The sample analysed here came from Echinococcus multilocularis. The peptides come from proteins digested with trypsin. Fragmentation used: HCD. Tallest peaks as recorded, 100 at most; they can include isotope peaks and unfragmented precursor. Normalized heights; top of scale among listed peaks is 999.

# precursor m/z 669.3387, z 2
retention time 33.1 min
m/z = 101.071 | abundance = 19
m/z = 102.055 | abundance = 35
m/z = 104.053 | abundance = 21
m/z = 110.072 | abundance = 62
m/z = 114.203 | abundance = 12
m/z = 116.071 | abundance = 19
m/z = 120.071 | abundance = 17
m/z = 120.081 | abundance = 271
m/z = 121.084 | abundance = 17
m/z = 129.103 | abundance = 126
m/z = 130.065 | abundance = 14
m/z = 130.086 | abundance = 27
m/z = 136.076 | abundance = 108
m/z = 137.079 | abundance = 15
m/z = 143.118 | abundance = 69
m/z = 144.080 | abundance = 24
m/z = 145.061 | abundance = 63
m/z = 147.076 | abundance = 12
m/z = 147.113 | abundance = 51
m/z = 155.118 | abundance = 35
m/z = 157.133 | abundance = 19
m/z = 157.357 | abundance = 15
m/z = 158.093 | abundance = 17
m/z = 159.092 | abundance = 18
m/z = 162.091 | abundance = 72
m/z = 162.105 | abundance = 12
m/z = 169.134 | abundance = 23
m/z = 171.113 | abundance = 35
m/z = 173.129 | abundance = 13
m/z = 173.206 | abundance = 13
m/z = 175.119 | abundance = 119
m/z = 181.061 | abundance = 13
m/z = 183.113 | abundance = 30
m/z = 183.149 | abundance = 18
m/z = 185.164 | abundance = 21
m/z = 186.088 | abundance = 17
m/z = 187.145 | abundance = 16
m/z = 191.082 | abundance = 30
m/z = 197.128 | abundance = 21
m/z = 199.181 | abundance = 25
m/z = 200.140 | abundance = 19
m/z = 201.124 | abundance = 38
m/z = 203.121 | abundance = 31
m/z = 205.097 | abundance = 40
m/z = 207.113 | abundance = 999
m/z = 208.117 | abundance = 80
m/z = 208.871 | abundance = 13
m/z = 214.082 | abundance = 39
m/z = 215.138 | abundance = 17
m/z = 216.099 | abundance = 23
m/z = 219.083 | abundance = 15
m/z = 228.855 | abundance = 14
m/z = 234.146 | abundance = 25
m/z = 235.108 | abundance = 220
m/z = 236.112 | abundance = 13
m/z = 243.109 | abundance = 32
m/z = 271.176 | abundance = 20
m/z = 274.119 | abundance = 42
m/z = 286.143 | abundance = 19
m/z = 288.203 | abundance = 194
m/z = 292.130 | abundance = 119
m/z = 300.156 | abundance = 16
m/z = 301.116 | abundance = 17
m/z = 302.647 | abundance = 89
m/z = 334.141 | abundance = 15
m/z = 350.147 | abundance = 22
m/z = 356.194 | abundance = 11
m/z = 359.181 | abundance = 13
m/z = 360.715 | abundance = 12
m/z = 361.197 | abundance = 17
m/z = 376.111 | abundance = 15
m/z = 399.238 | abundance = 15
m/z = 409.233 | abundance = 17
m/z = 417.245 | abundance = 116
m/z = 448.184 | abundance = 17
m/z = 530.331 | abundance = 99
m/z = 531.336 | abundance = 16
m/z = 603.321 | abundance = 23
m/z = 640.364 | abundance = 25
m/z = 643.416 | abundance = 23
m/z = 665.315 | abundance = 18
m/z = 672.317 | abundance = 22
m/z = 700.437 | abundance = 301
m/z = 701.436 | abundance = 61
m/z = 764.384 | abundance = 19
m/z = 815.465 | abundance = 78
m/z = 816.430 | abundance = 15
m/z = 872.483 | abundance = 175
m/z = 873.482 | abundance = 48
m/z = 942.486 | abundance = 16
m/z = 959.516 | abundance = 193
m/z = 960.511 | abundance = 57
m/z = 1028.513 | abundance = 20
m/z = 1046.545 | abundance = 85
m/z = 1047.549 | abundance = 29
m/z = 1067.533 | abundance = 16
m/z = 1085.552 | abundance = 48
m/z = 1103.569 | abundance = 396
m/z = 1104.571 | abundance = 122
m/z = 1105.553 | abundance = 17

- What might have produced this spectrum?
  #1 SFGSSGDGLIELR | 99%

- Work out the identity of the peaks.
  a2: 207.113
y11: 1103.569
y6: 700.437
Imm-F: 120.081
b2: 235.108
y2: 288.203
y9: 959.516
y8: 872.483
y11 isotope: 1104.571
b3: 292.130
y1: 175.119
y3: 417.245
y4: 530.331
y10: 1046.545
a2 isotope: 208.117
y7: 815.465
internal GL-CO: 143.118
internal GS: 145.061
y6 isotope: 701.436
y9 isotope: 960.511
y11-H2O: 1085.552
y8 isotope: 873.482
b3-H2O: 274.119
internal FG: 205.097
internal GL: 171.113
Imm-E: 102.055
y10 isotope: 1047.549
y5: 643.416
y2-NH3: 271.176
y1-NH3: 158.093
b5-H2O: 448.184
Imm-F isotope: 121.084
y9-NH3: 942.486
y4 isotope: 531.336
y3-H2O: 399.238
b2 isotope: 236.112

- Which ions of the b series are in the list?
  b2 and b3.

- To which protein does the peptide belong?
  Prohibitin (EmuJ_000738700, A0A068Y4X6), residues 230 to 242.

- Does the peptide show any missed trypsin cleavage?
  No missed cleavages.